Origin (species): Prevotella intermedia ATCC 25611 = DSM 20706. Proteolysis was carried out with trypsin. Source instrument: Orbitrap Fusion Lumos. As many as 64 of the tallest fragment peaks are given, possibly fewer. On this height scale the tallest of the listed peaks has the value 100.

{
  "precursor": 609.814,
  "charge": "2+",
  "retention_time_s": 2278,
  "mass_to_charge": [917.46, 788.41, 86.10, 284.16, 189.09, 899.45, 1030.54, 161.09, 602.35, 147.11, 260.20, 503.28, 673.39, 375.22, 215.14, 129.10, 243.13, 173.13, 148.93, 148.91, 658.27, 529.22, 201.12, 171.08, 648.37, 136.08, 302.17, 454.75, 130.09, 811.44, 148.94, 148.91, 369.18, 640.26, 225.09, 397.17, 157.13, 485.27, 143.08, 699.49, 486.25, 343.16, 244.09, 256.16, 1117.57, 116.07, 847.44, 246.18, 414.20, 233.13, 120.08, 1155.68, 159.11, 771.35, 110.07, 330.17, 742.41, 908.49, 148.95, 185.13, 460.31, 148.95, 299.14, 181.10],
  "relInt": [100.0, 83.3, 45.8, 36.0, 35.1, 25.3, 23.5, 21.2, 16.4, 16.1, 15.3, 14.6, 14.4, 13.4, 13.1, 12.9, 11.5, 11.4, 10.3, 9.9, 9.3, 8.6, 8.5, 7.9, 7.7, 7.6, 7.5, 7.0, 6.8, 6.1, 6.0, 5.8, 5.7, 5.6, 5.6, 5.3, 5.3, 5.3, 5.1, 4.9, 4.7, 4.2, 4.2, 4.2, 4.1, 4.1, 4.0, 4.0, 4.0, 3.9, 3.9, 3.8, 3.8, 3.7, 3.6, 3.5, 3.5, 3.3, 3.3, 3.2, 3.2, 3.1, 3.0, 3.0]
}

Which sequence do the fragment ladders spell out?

Taking the precursor at m/z 609.814 with its charge of 2+, we get a neutral mass of 1217.613 Da.

Reading the y ions from the C-terminus, with water plus a proton (19.018) as the start:
y1 147.11: +128.09 = K
y2 260.20: +113.09 = L/I
y3 375.22: +115.02 = D
y4 503.28: +128.06 = Q
y5 602.35: +99.07 = V
y6 673.39: +71.04 = A
y7 788.41: +115.02 = maybe D
y8 917.46: +129.05 = E
y9 1030.54: +113.08 = L/I
y10 1117.57: +87.03 = S
Delta mass, final y ion to intact peptide (MH+): 101.05 = T

The b series is read from the N-terminus and starts from a proton (1.007):
b2 189.09: +188.08 = a mass that would fit S + T
b3 302.17: +113.08 = L/I

Sequence with mass gaps: TSLE[gap 115.02]AVQDLK. L = Leu or Ile.

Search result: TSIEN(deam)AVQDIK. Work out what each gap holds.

- N(deam): calculated 115.027, observed 115.02
Whole peptide: calculated 1217.614 Da, measured 1217.613.

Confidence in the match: 0.99
Peaks accounted for: y1+ (147.11); y2+ (260.20); y3+ (375.22); y4+ (503.28); y5+ (602.35); y6+ (673.39); y7+ (788.41); y8+ (917.46); y9+ (1030.54); y10+ (1117.57); b2+ (189.09); b3+ (302.17); y1-H2O+ (129.10); y1-NH3+ (130.09); y4-H2O+ (485.27); y4-NH3+ (486.25); y8-H2O+ (899.45); b2-H2O+ (171.08); b3-H2O+ (284.16); a2+ (161.09); internal SI-CO (173.13); internal SI (201.12); internal IE-CO (215.14); internal IE (243.13); internal QD (244.09); internal SIE (330.17); internal VQD (343.16); internal N(deam)AVQ (414.20); immonium L/I (86.10)